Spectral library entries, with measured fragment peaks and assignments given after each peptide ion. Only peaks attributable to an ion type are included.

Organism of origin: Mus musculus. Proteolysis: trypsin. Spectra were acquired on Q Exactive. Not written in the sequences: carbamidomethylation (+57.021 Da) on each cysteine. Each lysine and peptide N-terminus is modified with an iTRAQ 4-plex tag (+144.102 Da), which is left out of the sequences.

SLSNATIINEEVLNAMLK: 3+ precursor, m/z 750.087
102.055 75 Imm-E
104.053 66 Imm-M
145.108 279 whole tag
183.113 97 internal LS-H2O
201.123 103 internal LS
211.108 136 internal EV-H2O
216.098 81 internal NE-CO
226.082 92 internal NE-H2O
228.134 232 internal IN
229.118 105 internal EV
232.141 78 b1
244.093 320 internal NE
259.092 76 internal EE
291.214 999 y1
373.136 144 internal NEE
404.298 549 y2
432.256 74 b3
535.341 269 y3
546.300 249 b4
606.376 252 y4
617.339 346 b5
700.374 717 b6-H2O
718.390 384 b6
720.423 280 y5
813.458 428 b7-H2O
831.472 355 b7
833.499 328 y6
932.573 83 y7
944.556 125 b8
Conf.: 99%